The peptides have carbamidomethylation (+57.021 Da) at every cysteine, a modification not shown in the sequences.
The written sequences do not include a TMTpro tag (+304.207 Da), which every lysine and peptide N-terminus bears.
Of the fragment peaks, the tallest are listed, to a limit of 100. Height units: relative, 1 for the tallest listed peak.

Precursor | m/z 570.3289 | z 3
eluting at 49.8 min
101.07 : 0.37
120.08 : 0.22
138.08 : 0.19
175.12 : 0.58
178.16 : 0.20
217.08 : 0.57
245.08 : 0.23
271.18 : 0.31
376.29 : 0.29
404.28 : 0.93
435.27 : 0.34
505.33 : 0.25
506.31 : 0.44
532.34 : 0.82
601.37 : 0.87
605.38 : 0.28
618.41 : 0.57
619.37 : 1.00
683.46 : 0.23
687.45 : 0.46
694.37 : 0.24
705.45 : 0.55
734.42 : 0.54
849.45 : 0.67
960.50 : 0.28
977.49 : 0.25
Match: VQSLQDEVAFLR - fairly high
Theoretical neutral mass: 1707.9480 Da | Mass error: +9.8 ppm | Species: Mus musculus | Observed mass: 1707.965 Da | Order not shown by the fragments: F10-L11
Fragment assignments:
mz,ion
101.07,imm(Q)
120.08,imm(F)
175.12,y1
217.08,DE-CO internal
245.08,DE internal
271.18,y2-NH3
376.29,a1
404.28,b1
435.27,y3
506.31,y4
532.34,b2
601.37,b3-H2O
605.38,y5
619.37,b3
734.42,y6
849.45,y7
977.49,y8

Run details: Species: Mus musculus. Sample details: material: medial prefrontal cortex. Protease: trypsin. The experiment used Orbitrap Fusion Lumos as its mass spectrometer.